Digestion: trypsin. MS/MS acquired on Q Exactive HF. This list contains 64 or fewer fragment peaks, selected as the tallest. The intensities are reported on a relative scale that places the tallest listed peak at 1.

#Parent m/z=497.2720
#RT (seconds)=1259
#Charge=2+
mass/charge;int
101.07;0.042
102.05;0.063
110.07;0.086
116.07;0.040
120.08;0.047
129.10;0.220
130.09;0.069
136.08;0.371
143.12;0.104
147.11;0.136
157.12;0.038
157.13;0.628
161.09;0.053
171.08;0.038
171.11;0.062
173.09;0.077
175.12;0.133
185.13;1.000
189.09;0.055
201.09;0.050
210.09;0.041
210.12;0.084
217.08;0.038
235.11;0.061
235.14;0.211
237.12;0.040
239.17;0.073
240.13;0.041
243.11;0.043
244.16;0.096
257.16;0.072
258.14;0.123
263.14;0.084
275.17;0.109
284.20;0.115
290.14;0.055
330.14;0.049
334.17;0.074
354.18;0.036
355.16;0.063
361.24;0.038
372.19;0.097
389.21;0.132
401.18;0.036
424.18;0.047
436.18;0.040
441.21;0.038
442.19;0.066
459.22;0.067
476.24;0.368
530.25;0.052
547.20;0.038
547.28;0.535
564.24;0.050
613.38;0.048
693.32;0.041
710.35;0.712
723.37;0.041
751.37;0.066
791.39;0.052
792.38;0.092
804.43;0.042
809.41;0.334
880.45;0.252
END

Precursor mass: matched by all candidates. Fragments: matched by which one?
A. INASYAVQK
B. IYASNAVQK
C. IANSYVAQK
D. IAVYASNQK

D
b and y ions matched in the spectrum: 3 for A, 3 for B, 5 for C and 10 for D.

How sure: 99%
Marked peaks: 101.07 (immonium Q), 129.10 (y1-18), 130.09 (y1-17), 136.08 (immonium Y), 143.12 (int(AV-28)), 147.11 (y1), 157.13 (a2), 171.11 (int(AV)), 185.13 (b2), 235.11 (int(YA)), 235.14 (int(VY-28)), 243.11 (int(NQ)), 257.16 (y2-18), 258.14 (y2-17), 263.14 (int(VY)), 275.17 (y2), 284.20 (b3), 330.14 (int(SNQ)), 334.17 (int(AVY)), 372.19 (y3-17), 389.21 (y3), 401.18 (int(ASNQ)), 436.18 (int(YASN)), 459.22 (y4-17), 476.24 (y4), 530.25 (y5-17), 547.28 (y5), 693.32 (y6-17), 710.35 (y6), 792.38 (y7-17), 809.41 (y7), 880.45 (y8)